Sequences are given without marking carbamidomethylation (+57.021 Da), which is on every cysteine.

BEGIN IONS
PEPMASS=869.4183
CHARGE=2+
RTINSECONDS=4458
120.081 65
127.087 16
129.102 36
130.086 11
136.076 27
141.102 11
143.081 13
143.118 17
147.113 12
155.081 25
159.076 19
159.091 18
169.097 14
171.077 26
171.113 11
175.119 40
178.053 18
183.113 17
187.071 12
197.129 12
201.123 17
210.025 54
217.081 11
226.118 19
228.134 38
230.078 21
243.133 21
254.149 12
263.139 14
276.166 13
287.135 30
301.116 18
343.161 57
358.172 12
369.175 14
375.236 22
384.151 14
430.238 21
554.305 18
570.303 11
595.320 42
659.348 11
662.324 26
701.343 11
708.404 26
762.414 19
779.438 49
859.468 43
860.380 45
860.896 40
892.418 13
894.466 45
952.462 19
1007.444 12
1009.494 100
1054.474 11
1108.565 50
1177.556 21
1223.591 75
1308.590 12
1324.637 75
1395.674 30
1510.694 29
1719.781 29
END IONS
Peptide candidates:
1. INDATDVN[+0.9840]DALGYVTR (prob. 0.99)
Modified residues: deamidation on N8; Formula: C73H116N20O29; Theoretical neutral mass: 1736.8217 Da; Cleavages seen: 13 of 15; Protein: Collagen alpha-1(VI) chain (COL6A1, P12109); Location: 910-925; Measured neutral mass: 1736.822 Da
Peak labels: 1009.494 y(9) | 1223.591 y(11) | 1324.637 y(12) | 343.161 b(3) | 1108.565 y(10) | 779.438 y(7) | 894.466 y(8) | 595.320 y(5) | 175.119 y(1) | 860.896 p-NH3 2+ | 228.134 b(2) | 1395.674 y(13) | 1510.694 y(14) | 136.076 Imm-Y | 708.404 y(6) | 375.236 y(3) | 230.078 int ND | 159.076 int DA-CO | 762.414 y(7)-NH3 | 301.116 int NDA | 201.123 int VT | 183.113 int VT-H2O | 143.118 int LG-CO | 263.139 int YV | 276.166 y(2) | 187.071 int DA | 171.113 int LG | 217.081 int TD

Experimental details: Species sampled: Homo sapiens. Experimental condition: material: lung tissue; clinical group: adjacent non-malignant lung tissue; method: nanoLC-MS/MS, Q Exactive Plus, data-dependent, label-free. Ion dissociation was performed by HCD.